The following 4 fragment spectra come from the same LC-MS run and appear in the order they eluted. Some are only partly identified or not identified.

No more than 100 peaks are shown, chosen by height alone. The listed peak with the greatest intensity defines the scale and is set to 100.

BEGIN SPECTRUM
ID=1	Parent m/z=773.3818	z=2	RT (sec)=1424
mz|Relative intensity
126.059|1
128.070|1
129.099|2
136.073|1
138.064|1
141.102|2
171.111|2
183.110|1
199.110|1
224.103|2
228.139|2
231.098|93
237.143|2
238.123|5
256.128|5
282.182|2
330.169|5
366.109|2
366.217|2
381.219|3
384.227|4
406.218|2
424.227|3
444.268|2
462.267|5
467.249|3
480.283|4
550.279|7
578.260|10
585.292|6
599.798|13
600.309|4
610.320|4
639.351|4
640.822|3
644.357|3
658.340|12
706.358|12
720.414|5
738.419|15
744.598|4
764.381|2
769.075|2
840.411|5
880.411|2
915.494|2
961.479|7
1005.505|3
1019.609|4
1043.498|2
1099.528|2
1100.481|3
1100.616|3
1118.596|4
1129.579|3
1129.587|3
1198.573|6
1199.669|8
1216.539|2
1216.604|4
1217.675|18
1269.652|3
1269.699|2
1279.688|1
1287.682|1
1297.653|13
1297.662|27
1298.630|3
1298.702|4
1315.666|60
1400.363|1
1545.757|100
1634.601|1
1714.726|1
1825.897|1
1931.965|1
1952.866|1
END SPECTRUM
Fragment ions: 231.10 [y2] | 330.17 [y3] | 585.29 [y6] | 840.41 [y9] | 199.11 [b2] | 366.11 [b3] | 578.26 [b5] | 706.36 [b6] | 961.48 [b9] | 1129.58 [b11] | 1216.60 [b12] | 1315.67 [b13] | 658.34 [b13(2+)] | 381.22 [b4-98] | 480.28 [b5-98] | 1198.57 [b12-18] | 599.80 [b12-18(2+)] | 1217.68 [b13-98] | 1297.65 [b13-18] | 1298.63 [b13-17] | 171.11 [a2] | 1287.68 [a13] | 764.38 [precursor-18(2+)] | 1545.76 [precursor] | 256.13 [int. PSA] | 384.23 [int. KPSA]
Likeliest peptide: TPS(+79.97)LVKPSAPASVPD
Est. probability: 0.70
Not ruled out: T(+79.97)PSLVKPSAPASVPD (0.30)
Positional isomers that this scan does not fully resolve.

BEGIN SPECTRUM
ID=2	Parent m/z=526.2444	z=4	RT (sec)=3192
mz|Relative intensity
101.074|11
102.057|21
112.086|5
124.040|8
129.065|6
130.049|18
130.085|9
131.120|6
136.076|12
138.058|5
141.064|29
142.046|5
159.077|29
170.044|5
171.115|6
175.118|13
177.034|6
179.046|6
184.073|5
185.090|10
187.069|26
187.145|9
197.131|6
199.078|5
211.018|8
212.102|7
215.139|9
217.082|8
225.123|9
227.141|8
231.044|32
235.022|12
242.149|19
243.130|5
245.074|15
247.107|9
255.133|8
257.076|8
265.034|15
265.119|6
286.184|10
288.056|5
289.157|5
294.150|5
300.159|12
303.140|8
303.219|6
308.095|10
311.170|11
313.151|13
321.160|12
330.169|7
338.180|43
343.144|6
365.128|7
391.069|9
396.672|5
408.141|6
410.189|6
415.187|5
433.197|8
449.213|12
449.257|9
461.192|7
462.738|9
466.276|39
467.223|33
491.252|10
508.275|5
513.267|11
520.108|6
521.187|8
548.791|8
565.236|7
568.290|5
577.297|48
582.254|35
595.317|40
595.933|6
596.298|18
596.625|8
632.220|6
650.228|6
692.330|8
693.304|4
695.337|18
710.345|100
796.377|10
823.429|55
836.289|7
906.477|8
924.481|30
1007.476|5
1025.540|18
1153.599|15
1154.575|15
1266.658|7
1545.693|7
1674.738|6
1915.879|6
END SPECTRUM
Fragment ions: 303.22 [y2] | 466.28 [y3] | 595.32 [y4] | 710.35 [y5] | 823.43 [y6] | 924.48 [y7] | 462.74 [y7(2+)] | 1025.54 [y8] | 513.27 [y8(2+)] | 548.79 [y9(2+)] | 1153.60 [y10] | 577.30 [y10(2+)] | 1266.66 [y11] | 1674.74 [y12] | 1915.88 [y14] | 187.07 [b2] | 300.16 [b3] | 836.29 [b5] | 130.09 [y1-17] | 286.18 [y2-17] | 449.26 [y3-17] | 289.16 [y4-18(2+)] | 692.33 [y5-18] | 906.48 [y7-18] | 568.29 [y10-18(2+)] | 159.08 [a2] | 129.07 [int. GA] | 187.15 [int. TL-28] | 215.14 [int. TL] | 217.08 [int. DE-28] | 242.15 [int. LQ] | 245.07 [int. DE] | 408.14 [int. DEY] | 449.21 [int. EYR] | 650.23 [int. LQC(+305.07)] | 112.09 [imm(R-17)] | 136.08 [imm(Y)]
Likeliest peptide: GELQC(+305.07)IGATTLDEYRK
Est. probability: 0.65
Not ruled out: GELQC(+305.07)IGATTIDEYRK (0.25)
The I/L forms fit the peaks equally well.

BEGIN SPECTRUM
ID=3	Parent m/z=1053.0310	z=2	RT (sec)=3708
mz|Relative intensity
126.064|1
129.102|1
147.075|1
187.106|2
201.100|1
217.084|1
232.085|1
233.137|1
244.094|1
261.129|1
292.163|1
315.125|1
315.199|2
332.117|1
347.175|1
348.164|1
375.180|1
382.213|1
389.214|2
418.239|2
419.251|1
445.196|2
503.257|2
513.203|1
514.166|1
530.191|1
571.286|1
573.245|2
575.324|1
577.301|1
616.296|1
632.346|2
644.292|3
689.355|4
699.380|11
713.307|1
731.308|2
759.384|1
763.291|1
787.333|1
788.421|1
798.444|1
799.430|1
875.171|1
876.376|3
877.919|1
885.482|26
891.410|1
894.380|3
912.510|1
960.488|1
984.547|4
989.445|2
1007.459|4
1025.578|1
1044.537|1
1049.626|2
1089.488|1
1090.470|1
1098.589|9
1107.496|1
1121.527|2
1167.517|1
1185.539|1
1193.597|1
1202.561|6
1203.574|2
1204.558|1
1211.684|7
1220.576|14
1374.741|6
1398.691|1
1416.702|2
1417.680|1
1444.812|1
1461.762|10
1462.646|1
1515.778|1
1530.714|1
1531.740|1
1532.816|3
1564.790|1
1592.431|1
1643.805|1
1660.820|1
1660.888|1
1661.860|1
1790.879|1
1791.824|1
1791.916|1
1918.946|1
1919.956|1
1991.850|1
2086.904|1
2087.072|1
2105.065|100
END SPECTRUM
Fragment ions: 187.11 [y2] | 315.20 [y3] | 575.32 [y5] | 632.35 [y6] | 689.36 [y7] | 788.42 [y8] | 885.48 [y9] | 984.55 [y10] | 1098.59 [y11] | 1211.68 [y12] | 1374.74 [y13] | 1461.76 [y14] | 1532.82 [y15] | 1660.89 [y16] | 445.20 [b4] | 573.25 [b5] | 644.29 [b6] | 731.31 [b7] | 894.38 [b8] | 1007.46 [b9] | 1121.53 [b10] | 1220.58 [b11] | 1416.70 [b13] | 1530.71 [b15] | 1790.88 [b17] | 1918.95 [b18] | 1515.78 [y15-17] | 713.31 [b7-18] | 876.38 [b8-18] | 989.45 [b9-18] | 1202.56 [b11-18] | 1398.69 [b13-18] | 616.30 [a6] | 217.08 [int. SE] | 244.09 [int. DQ] | 292.16 [int. YK] | 571.29 [int. PVGGPY] | 1203.57 [b11-18 iso1] | 1919.96 [b18 iso1]
Likeliest peptide: LSEDQASYINVPVGGPYKPA
Est. probability: 0.99
Molecular formula: C95H145N23O31
Precursor mass error: -0.1 ppm

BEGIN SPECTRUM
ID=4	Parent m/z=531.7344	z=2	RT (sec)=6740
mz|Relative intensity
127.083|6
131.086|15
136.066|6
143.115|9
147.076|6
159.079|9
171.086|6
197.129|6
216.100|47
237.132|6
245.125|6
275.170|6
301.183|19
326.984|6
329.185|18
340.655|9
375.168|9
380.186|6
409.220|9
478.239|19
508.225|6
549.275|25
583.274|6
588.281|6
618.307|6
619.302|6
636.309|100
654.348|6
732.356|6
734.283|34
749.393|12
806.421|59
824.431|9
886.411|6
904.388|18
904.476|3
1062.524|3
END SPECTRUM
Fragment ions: 409.22 [y3] | 734.28 [y6] | 904.39 [y8] | 159.08 [b2] | 216.10 [b3] | 329.19 [b4] | 245.13 [y2-17] | 478.24 [y4-98] | 549.28 [y5-98] | 636.31 [y6-98] | 749.39 [y7-98] | 806.42 [y8-98]
Likeliest peptide: SAGLSAS(+79.97)FSR
Est. probability: 0.55
Not ruled out: anything else (0.45)

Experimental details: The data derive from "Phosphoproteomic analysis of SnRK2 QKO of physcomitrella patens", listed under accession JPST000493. Recorded for this sample: organism: Physcomitrella patens. Digestion was done with trypsin. The instrument used was TripleTOF 5600.